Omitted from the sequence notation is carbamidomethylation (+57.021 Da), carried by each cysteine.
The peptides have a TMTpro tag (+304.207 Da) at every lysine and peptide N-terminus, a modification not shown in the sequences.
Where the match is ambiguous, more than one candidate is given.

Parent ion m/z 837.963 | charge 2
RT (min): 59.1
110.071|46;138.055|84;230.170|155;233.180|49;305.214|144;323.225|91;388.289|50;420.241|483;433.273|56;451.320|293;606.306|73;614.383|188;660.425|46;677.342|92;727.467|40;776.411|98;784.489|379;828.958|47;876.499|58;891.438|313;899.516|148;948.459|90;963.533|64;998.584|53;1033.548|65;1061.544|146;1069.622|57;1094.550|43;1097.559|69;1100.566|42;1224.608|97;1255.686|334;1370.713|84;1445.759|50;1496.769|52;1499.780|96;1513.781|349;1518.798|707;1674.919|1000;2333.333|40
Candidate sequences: {"N(+0.98)GEAVDGLYK": "99%"}
Elemental formula: C62[13C]14H121N13[15N]4O24
Monoisotopic mass: 1673.9121 Da
Share of listed intensity explained: 65%
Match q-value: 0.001
Residues whose order the peaks leave open: G2-E3
Fragment matches: 305.214 [whole tag], 420.241 [b1], 451.320 [y1], 606.306 [b3], 614.383 [y2], 677.342 [b4], 727.467 [y3], 776.411 [b5], 784.489 [y4], 828.958 [prec-18^2], 891.438 [b6], 899.516 [y5], 948.459 [b7], 998.584 [y6], 1033.548 [a8], 1061.544 [b8], 1069.622 [y7], 1224.608 [b9], 1255.686 [y9], 1674.919 [prec]

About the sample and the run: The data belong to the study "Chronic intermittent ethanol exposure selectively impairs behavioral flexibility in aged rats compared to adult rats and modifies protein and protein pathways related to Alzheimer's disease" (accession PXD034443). Sample source (organism): Rattus norvegicus. Recorded for this sample: material: hippocampus; time: young adult (8 weeks old at start); tmt mix: ethanol gavage and water gavage rats; fraction: 16. Proteolytic enzyme: trypsin. The spectra were recorded on Q Exactive HF.